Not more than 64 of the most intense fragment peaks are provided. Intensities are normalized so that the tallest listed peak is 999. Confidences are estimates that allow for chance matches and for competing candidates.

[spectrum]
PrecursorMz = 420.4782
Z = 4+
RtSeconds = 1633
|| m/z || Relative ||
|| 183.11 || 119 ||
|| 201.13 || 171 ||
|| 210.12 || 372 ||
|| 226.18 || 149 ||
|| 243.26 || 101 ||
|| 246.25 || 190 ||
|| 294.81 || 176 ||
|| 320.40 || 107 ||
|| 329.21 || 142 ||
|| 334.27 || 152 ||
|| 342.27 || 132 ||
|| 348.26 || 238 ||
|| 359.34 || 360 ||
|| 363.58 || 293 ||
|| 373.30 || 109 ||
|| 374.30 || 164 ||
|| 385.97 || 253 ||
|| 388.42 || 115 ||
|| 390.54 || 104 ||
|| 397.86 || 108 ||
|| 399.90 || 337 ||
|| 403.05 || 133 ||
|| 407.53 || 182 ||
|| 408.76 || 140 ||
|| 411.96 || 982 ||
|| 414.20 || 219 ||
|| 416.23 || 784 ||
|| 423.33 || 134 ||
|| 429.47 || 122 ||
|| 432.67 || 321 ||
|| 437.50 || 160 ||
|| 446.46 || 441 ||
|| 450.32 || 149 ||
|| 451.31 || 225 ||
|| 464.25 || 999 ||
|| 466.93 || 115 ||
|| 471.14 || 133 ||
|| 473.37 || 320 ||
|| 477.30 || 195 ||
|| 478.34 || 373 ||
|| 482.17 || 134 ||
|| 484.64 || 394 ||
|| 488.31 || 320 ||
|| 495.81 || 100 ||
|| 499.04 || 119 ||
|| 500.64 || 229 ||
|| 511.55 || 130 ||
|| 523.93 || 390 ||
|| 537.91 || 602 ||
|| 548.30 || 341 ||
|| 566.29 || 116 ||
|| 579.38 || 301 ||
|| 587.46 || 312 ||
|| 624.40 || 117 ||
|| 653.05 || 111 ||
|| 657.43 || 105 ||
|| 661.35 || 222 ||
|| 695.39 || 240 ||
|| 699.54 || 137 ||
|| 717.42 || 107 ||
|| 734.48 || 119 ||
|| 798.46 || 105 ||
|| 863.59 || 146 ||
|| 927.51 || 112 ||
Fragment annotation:
246.25  y(2) +VK
374.30  y(3) +K
488.31  y(4) +N
587.46  y(5) +V
734.48  y(6) +F
863.59  y(7) +E
432.67  y(7)^2
500.64  y(8)^2 +H
657.43  y(11)^2 +EAI
484.64  y(12)^3 +H
566.29  b(5)
473.37  b(8)^2 +IHE
348.26  b(3)-H2O
477.30  b(4)-H2O
661.35  b(6)-H2O
399.90  b(7)-H2O^2
464.25  b(8)-H2O^2
537.91  b(9)-H2O^2
201.13  a(2)
548.30  b(5)-H2O or y(9)-H2O^2
416.23  precursor-H2O^4
Interpretation: EVHEAIHEFVNKVK (near certain)
Mods: none; Molecular formula: C76H119N21O22; Theoretical neutral mass: 1677.8839 Da; Error: -0.1 ppm; Backbone bonds with an ion: 10 of 13; Observed mass: 1677.884 Da; Order not shown by the fragments: E1-V2, E4-A5, V13-K14

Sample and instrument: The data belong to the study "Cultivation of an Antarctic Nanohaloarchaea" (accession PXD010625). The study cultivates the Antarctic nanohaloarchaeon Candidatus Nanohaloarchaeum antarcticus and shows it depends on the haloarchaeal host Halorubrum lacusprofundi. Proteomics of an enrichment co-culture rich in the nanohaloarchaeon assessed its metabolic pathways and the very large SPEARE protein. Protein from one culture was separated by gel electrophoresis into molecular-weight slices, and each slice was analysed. Sample conditions: run type: fraction series; organism: Candidatus Nanohaloarchaeum antarcticus with Halorubrum lacusprofundi (enrichment co-culture); material: cells (whole cell protein extract); extract: SDS-PAGE gel slice, in-gel trypsin digest; fraction: gel slice 95-175 kDa. Peptides were generated by digestion with trypsin. Mass spectrometer: Orbitrap Fusion Lumos. Fragment m/z values are accurate only to about 0.5.